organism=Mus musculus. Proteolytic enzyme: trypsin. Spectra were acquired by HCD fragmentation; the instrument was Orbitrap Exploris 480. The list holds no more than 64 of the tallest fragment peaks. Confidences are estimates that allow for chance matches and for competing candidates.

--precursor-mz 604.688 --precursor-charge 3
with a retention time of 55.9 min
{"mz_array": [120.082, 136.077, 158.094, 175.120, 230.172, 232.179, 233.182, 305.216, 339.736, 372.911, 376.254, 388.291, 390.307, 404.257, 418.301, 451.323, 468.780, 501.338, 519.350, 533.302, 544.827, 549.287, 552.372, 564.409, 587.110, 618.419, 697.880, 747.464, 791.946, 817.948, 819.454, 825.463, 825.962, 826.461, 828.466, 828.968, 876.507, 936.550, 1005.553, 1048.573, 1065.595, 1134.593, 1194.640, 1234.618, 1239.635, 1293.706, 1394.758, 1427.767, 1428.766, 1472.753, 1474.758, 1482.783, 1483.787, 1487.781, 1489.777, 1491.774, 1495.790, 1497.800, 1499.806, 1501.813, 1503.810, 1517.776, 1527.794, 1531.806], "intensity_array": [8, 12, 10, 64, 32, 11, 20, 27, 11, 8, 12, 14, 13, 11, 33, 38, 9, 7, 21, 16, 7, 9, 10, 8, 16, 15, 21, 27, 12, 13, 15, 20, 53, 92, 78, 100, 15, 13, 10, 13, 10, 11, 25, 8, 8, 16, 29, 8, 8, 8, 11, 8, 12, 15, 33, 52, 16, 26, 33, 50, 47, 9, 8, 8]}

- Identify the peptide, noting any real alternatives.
  [TMTpro]-LTVEEEEAK[TMTpro]R
Reliability: 0.99

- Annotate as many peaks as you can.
  y1	175.120
y3²⁺	339.736
y4²⁺	404.257
y5	936.550
y5²⁺	468.780
y6	1065.595
y6²⁺	533.302
y7	1194.640
y8	1293.706
y9	1394.758
y9²⁺	697.880
b1	418.301
b2	519.350
b3	618.419
b4	747.464
b5	876.507
b6	1005.553
b7	1134.593
y1-NH3	158.094
y6-NH3	1048.573
b2-H2O	501.338
a1	390.307
intact tag	305.216

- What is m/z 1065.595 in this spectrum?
  You are looking at y6 at m/z 1065.595, which corresponds to the last 6 residues (EEEAKR), charge 1+.